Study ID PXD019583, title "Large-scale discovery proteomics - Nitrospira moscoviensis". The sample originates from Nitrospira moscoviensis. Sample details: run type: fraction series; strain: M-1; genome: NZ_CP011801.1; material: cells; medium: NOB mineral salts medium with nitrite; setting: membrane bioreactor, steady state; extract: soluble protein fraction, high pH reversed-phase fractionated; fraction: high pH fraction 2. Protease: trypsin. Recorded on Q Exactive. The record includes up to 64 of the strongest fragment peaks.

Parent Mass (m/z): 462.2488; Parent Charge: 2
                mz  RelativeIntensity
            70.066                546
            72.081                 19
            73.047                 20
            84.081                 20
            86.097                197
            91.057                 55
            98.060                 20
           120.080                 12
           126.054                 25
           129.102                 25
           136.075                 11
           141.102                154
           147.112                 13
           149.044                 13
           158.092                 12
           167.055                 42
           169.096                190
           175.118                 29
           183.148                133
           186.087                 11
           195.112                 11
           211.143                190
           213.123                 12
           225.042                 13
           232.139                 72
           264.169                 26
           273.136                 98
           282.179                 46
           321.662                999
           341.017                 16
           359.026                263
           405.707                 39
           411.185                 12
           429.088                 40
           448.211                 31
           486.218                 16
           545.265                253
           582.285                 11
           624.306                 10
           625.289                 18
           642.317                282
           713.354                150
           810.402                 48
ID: LPAPPSEGR
Confidence in the match: confident
Monoisotopic mass: 922.4872 Da
Intensity explained: 84%
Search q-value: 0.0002
Species: Nitrospira moscoviensis
Residues whose order the peaks leave open: S6-E7
Fragment matches: immonium P 70.07, immonium L/I 86.10, int(PA-CO) 141.10, y(1)-NH3 158.09, int(PA) 169.10, y(1) 175.12, a(2) 183.15, int(PP) 195.11, b(2) 211.14, y(2) 232.14, b(3)-H2O 264.17, y(5)++ 273.14, b(3) 282.18, y(6)++ 321.66, y(8)++ 405.71, int(PPSE) 411.19, y(4) 448.21, y(5) 545.27, y(6)-H2O 624.31, y(6)-NH3 625.29, y(6) 642.32, y(7) 713.35, y(8) 810.40